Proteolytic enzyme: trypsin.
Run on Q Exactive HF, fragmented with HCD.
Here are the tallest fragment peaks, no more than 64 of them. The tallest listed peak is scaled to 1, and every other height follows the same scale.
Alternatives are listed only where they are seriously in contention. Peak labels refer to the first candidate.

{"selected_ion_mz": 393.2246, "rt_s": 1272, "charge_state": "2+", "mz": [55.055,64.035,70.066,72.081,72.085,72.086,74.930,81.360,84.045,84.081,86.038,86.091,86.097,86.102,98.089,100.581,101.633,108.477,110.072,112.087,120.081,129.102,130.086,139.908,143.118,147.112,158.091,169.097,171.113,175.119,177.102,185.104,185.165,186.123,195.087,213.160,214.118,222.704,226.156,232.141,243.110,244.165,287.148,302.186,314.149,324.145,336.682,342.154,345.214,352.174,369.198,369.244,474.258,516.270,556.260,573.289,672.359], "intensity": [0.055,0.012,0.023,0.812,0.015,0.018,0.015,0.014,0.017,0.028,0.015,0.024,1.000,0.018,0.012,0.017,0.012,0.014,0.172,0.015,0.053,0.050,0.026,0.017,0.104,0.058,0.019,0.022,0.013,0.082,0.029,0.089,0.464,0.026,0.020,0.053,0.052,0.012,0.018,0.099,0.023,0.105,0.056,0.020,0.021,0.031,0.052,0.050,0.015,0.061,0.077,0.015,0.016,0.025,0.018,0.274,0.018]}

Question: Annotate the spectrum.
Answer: 175.119 -> y1, 232.141 -> y2, 369.198 -> y3, 516.270 -> y4, 573.289 -> y5, 287.148 -> y5^2, 672.359 -> y6, 336.682 -> y6^2, 213.160 -> b2, 158.091 -> y1-NH3, 352.174 -> y3-NH3, 556.260 -> y5-NH3, 185.165 -> a2, 195.087 -> internal HG, 342.154 -> internal GFH, 72.081 -> imm V, 86.097 -> imm L/I, 110.072 -> imm H, 112.087 -> imm R-NH3, 120.081 -> imm F

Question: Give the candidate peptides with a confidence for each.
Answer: LVGFHGR (95%)

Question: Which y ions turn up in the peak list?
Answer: y1, y2, y3, y4, y5 and y6.

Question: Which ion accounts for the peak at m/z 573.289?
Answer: The peak at m/z 573.289 is assigned to y5, which represents the last 5 residues (GFHGR), charge 1+.

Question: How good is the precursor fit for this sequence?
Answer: The computed m/z is 393.2245; the error is therefore +0.3 ppm.